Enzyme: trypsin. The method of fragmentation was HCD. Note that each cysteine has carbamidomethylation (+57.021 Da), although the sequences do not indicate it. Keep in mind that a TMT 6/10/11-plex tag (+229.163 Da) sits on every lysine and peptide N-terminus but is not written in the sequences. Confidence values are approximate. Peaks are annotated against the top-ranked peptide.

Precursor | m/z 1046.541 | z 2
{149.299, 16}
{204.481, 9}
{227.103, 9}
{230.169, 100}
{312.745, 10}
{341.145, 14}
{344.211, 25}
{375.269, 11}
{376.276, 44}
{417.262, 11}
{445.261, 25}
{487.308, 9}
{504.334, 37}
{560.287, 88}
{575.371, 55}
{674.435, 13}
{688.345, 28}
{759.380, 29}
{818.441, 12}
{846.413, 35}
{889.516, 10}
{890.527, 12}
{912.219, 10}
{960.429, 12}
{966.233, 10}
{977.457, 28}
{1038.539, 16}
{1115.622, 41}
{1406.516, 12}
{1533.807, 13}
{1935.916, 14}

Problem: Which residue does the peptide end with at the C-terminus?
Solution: K, that is, lysine.

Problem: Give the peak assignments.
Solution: y1 (376.276), y2 (504.334), y3 (575.371), y4 (674.435), y8 (1115.622), b1 (344.211), b2 (445.261), b3 (560.287), b4 (688.345), b5 (759.380), b6 (846.413), b7 (977.457), y2-NH3 (487.308), b7-NH3 (960.429), a2 (417.262), internal PE (227.103), internal PEN (341.145), cleaved tag (230.169)

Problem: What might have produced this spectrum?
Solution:
1) NTDQASMPENTVAQK 0.99